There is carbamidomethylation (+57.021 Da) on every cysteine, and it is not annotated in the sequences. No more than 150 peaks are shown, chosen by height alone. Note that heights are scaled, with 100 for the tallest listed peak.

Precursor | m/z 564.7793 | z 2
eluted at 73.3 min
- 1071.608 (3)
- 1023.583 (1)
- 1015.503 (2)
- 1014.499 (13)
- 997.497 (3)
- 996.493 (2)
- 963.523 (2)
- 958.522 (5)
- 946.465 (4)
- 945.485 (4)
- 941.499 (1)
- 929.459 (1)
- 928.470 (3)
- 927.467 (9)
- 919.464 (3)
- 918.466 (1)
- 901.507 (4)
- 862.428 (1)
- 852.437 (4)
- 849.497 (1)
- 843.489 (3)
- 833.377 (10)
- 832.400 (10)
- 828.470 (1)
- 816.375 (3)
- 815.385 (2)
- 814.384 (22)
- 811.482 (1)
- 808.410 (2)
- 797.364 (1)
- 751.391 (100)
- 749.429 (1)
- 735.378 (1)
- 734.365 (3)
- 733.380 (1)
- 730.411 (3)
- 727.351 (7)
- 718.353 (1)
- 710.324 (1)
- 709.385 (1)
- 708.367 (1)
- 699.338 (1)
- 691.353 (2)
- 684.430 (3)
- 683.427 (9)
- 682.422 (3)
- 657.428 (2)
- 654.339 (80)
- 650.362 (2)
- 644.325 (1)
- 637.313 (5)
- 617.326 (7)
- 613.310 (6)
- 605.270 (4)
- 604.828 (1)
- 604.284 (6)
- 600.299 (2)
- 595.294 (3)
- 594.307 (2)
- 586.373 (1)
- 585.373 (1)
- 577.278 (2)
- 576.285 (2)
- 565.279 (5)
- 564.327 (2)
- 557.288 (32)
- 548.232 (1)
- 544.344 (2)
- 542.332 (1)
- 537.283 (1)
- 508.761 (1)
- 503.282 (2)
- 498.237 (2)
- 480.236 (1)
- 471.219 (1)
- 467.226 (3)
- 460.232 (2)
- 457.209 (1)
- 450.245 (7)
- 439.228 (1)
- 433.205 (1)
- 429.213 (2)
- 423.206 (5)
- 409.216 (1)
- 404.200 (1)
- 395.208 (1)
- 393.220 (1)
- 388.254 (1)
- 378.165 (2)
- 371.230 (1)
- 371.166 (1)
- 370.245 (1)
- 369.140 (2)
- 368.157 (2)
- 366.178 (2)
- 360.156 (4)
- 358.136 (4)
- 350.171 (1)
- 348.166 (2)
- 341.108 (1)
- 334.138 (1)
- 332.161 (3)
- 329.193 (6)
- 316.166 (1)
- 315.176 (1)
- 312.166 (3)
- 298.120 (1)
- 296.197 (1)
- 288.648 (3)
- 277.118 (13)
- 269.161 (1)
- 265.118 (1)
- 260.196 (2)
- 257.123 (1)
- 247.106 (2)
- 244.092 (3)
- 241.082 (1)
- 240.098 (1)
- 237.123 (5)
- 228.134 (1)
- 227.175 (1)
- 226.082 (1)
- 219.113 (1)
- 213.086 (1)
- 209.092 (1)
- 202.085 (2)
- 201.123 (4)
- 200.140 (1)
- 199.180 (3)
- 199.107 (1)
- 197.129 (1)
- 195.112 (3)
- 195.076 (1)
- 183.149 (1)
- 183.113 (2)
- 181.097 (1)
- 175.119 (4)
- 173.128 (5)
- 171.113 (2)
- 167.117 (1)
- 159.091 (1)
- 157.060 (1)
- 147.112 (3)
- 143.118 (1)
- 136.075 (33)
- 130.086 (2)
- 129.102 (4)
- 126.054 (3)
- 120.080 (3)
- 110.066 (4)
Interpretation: (ac)-AYTPPPMPGR [99%]
Mods: acetylation on the N-terminus
Elemental formula: C51H77N13O14S
Calculated monoisotopic mass: 1127.5434 Da
Mass error: +0.6 ppm
Matched intensity: 51%
Cleavages seen: 7 of 9
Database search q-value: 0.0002
Residues the ladder does not order: A1-Y2, P8-G9
Peak identities: 175.12 = y1, 329.19 = y3, 460.23 = y4, 557.29 = y5, 654.34 = y6, 751.39 = y7, 852.44 = y8, 277.12 = b2, 378.17 = b3, 312.17 = y3-NH3, 637.31 = y6-NH3, 734.37 = y7-NH3, 997.50 = y9-H2O, 360.16 = b3-H2O, 457.21 = b4-H2O, 350.17 = a3, 167.12 = internal-PP-CO, 171.11 = internal-TP-CO, 181.10 = internal-TP-H2O, 195.11 = internal-PP, 199.11 = internal-TP, 237.12 = internal-YT-CO, 247.11 = internal-YT-H2O, 265.12 = internal-YT, 423.21 = internal-PPPM, 577.28 = internal-PPPMPG, 136.08 = immonium Y
Another precursor seems to contribute: QEQVHIDLLNDQLK (3+), giving 147.11 = y1, 260.20 = y2, 388.25 = y3, 503.28 = y4, 617.33 = y5, 730.41 = y6, 735.38 = b6, 843.49 = y7, 958.52 = y8, 1071.61 = y9

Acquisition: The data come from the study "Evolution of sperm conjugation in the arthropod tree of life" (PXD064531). The sample: organism: Cuerna striata; material: spermatostyles (pooled from several males); extract: SDS-PAGE gel slice, in-gel tryptic digest; fraction: gel slice 2. The peptides come from proteins digested with trypsin. Spectrometer: Orbitrap Fusion Lumos.